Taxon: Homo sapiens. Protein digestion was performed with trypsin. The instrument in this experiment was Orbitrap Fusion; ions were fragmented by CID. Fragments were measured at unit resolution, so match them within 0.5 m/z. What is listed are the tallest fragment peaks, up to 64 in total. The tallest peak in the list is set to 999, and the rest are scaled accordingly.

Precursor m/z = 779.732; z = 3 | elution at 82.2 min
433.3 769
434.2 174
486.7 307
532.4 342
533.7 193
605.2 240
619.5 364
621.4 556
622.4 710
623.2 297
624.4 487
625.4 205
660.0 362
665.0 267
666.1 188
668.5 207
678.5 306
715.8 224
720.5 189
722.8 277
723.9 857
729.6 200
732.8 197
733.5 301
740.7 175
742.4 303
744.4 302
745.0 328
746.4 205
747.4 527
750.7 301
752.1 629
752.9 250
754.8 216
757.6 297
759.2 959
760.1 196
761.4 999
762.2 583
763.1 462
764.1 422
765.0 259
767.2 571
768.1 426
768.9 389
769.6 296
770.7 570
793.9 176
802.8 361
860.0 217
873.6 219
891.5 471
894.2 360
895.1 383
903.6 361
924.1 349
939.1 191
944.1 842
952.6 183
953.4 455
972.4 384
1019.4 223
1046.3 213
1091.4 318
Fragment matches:
433.3	y2
532.4	y3
619.5	y4
733.5	y5
891.5	y7
1019.4	y8
972.4	b7
660.0	b9++
723.9	b10++
802.8	b12++
860.0	b13++
903.6	b14++
953.4	b15++
793.9	b12-H2O++
434.2	y2 13C
First choice: (+229.16)-VQHSGAYWC(+57.02)QGTNSVGK(+229.16), probability 99%
Mods: a TMT 6/10/11-plex tag on the N-terminus, carbamidomethylation on C9 and a TMT 6/10/11-plex tag on K17; Formula: C96[13C]8H159N27[15N]2O30S; Theoretical neutral mass: 2336.1737 Da; Intensity explained: 25%; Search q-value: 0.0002; Protein's organism: Homo sapiens; Order not fixed by the main ion series: V1-Y7, W8-C9, G11-T12, G16-K17